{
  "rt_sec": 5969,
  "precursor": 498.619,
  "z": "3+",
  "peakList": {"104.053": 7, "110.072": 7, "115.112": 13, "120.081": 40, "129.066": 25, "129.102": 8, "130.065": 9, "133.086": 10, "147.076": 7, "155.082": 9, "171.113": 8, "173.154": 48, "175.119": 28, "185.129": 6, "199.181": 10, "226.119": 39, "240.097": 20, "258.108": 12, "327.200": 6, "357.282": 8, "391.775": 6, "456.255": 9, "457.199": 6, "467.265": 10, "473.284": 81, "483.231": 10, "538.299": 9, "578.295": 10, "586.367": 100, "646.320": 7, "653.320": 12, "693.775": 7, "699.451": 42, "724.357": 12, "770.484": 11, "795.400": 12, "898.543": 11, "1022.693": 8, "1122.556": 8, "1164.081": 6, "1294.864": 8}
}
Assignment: EQPGALGAALLNALR (confidence 99%)
Modified residues: none
Backbone bonds with an ion: 8 of 14
Protein: Small ribosomal subunit protein bS1 (Pden_4458, A1BAH8)
Residues: 754-768
Protein's organism: Paracoccus denitrificans
Observed mass: 1492.835 Da
Assignments: y1 at 175.12; y4 at 473.28; y5 at 586.37; y6 at 699.45; y7 at 770.48; y9 at 898.54; b2 at 258.11; b7 at 653.32; b8 at 724.36; b9 at 795.40; y4-NH3 at 456.26; b2-H2O at 240.10; b6-H2O at 578.30; internal GA at 129.07; internal PG at 155.08; internal LG at 171.11; internal AL at 185.13; internal QP at 226.12

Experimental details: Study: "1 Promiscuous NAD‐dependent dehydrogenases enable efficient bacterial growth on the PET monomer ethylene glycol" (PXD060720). The sample was prepared from Paracoccus denitrificans SD1. Sample conditions: material: cells. Digestion enzyme: trypsin. The instrument in this experiment was Orbitrap Exploris 480; ions were fragmented by HCD.